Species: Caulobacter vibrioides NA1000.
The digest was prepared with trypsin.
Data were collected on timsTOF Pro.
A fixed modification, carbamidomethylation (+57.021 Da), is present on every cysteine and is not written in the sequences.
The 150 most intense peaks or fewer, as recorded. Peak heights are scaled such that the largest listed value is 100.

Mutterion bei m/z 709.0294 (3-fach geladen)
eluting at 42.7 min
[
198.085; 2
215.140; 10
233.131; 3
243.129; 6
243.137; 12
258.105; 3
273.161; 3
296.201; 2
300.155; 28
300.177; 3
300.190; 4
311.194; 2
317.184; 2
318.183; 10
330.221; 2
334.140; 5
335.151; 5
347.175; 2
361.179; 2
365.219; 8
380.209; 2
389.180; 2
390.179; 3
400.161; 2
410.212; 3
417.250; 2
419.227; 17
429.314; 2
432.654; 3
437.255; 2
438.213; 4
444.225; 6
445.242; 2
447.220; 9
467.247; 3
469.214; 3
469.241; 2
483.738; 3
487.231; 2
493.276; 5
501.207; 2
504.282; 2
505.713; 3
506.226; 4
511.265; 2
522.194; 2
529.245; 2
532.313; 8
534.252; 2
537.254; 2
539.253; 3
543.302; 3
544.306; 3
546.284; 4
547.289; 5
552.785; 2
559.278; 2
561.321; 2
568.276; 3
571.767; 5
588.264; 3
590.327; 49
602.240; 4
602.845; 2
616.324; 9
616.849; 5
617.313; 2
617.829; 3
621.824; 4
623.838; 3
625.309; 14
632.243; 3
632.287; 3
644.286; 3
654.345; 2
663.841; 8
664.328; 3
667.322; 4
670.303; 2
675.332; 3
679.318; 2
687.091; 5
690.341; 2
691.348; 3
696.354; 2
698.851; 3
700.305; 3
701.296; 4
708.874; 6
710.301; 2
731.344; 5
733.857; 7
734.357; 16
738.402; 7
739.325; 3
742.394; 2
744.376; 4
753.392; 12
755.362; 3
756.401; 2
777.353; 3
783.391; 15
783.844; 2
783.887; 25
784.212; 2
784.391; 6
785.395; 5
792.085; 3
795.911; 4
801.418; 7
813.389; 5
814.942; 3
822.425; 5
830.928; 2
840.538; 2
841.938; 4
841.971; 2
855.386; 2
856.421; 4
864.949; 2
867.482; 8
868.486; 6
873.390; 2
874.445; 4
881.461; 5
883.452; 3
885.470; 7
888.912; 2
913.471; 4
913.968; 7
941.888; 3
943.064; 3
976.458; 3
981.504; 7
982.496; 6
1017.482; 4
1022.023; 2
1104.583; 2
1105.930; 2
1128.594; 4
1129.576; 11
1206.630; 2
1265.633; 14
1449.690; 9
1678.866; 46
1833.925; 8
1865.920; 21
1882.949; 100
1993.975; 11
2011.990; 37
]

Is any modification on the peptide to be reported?
Modifications to report: none.

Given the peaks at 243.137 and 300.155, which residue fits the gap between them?
The spacing of 57.018 matches glycine (G), whose residue mass is 57.021.

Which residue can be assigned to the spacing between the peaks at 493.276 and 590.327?
It works out to 97.051, which fits proline (P) (residue mass 97.053).

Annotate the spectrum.
y(3) 365.219 | y(4) 493.276 | y(5) 590.327 | y(6) 753.392 | y(8) 981.504 | y(10) 1265.633 | y(11)++ 690.341 | y(12)++ 733.857 | y(13)++ 783.391 | y(14) 1678.866 | y(15)++ 913.471 | y(16) 1882.949 | y(17) 2011.990 | b(2) 243.137 | b(3) 300.155 | b(4) 447.220 | y(12)-NH3 1449.690 | y(14)-H2O++ 830.928 | y(16)-NH3 1865.920 | y(17)-H2O 1993.975 | a(2) 215.140 | a(4) 419.227 | int(IVS) 300.190 | int(GFI) 318.183 | int(EGF) 334.140 | int(YPQ) 389.180 | int(HFD) 400.161 | int(GFIV) 417.250 | int(VSNH) 438.213 | int(PQFA) 444.225 | int(FDLY) 539.253 | y(13)++ M+1 783.887 | y(13)++ M+2 784.391 | y(15)++ M+1 913.968

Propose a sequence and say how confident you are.
LEGFIVSNHFDLYPQFAK 99%

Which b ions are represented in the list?
b2, b3 and b4.

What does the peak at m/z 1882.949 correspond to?
m/z 1882.949, ion y(16), the last 16 residues (GFIVSNHFDLYPQFAK), charge 1+.

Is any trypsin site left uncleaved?
No missed sites.

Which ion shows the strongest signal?
Ion y(16) is the peak at m/z 1882.949: the last 16 residues (GFIVSNHFDLYPQFAK), charge 1+.